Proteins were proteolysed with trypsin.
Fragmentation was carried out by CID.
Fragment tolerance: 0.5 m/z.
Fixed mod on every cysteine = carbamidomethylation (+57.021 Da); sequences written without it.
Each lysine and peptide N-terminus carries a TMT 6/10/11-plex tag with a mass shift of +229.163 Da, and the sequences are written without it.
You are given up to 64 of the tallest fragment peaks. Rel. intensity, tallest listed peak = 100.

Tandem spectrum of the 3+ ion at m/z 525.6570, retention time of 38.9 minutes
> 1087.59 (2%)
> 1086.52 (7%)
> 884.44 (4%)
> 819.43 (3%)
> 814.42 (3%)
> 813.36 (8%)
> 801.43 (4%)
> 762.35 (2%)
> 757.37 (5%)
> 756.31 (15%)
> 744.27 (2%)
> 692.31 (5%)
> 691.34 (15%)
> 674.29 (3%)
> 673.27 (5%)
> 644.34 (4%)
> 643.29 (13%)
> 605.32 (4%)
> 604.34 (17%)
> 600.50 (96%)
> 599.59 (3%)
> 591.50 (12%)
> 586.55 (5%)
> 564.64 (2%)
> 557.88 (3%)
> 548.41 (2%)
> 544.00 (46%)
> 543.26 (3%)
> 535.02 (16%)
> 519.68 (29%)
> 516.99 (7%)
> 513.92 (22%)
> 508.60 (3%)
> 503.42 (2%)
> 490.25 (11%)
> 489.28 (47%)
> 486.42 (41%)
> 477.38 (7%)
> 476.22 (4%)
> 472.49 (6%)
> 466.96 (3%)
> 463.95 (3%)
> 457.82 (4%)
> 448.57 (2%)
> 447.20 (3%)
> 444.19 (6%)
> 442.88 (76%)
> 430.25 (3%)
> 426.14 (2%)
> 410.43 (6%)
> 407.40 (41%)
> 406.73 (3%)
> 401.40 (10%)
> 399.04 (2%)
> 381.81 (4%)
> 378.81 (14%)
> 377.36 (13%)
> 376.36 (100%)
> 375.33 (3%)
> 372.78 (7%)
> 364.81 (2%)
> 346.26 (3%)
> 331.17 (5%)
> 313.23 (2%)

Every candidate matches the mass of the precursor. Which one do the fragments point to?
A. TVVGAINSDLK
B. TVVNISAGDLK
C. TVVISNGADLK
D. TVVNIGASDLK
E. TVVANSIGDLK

Which one? D, TVVNIGASDLK. How many b and y ions does each candidate match? 10 for A, 11 for B, 7 for C, 17 for D and 8 for E.

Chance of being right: 0.99
Ion assignments: 331.17 b1, 376.36 y1, 377.36 y1 M+1, 378.81 b5++, 381.81 y5++, 401.40 y6-H2O++, 407.40 b6++, 430.25 b2, 442.88 b7++, 486.42 b8++, 489.28 y2, 490.25 y2 M+1, 519.68 prec-H2O+++, 535.02 b9-H2O++, 544.00 b9++, 591.50 b10-H2O++, 600.50 b10++, 604.34 y3, 605.32 y3 M+1, 643.29 b4, 644.34 b4 M+1, 691.34 y4, 692.31 y4 M+1, 756.31 b5, 757.37 b5 M+1, 762.35 y5, 801.43 y6-H2O, 813.36 b6, 814.42 b6 M+1, 819.43 y6, 884.44 b7, 1086.52 b9, 1087.59 b9 M+1